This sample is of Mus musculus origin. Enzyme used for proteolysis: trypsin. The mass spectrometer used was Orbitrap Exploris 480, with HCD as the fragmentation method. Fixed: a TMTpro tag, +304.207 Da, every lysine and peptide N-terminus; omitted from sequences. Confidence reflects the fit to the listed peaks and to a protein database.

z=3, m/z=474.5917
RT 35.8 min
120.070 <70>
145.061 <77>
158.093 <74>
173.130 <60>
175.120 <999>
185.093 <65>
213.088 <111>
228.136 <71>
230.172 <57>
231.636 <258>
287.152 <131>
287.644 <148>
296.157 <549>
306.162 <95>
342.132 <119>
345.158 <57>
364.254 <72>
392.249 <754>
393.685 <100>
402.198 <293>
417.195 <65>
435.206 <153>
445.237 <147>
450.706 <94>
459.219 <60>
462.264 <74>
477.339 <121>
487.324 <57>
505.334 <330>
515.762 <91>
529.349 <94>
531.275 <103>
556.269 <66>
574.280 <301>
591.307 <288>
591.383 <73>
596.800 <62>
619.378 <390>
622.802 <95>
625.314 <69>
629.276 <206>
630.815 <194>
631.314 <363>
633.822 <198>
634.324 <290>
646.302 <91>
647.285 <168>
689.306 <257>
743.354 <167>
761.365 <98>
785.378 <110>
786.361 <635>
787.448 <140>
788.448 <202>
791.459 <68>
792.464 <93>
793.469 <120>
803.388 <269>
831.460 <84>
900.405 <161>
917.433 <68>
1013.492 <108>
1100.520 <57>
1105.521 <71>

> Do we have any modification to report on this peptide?
Negative.

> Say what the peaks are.
175.120 [y1 +R], 462.264 [y3 +MR], 231.636 [y3^2+], 591.307 [y4 +E], 296.157 [y4^2+], 803.388 [y6 +PD], 402.198 [y6^2+], 917.433 [y7 +N], 459.219 [y7^2+], 515.762 [y8^2+ +L], 392.249 [b1 +S], 505.334 [b2 +L], 619.378 [b3 +N], 831.460 [b5 +PD], 158.093 [y1-17], 445.237 [y3-17], 574.280 [y4-17], 287.152 [y4-18^2+], 287.644 [y4-17^2+], 689.306 [y5-17], 345.158 [y5-17^2+], 785.378 [y6-18], 786.361 [y6-17], 393.685 [y6-17^2+], 900.405 [y7-17], 450.706 [y7-17^2+], 1013.492 [y8-17], 487.324 [b2-18], 364.254 [a1], 477.339 [a2], 591.383 [a3], 185.093 [PD-28 internal], 213.088 [PD internal], 228.136 [LN internal], 342.132 [PDE internal], 417.195 [EMR internal], 629.276 [PDEMR internal]

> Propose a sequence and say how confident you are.
SLNPDEMRR
Assignment confidence: 0.99

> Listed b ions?
b1, b2, b3 and b5.

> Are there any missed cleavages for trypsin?
1: after R8.

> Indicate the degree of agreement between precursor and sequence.
Calc. m/z 474.5879, error +8.1 ppm.

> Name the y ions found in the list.
y1, y3, y4, y6, y7 and y8.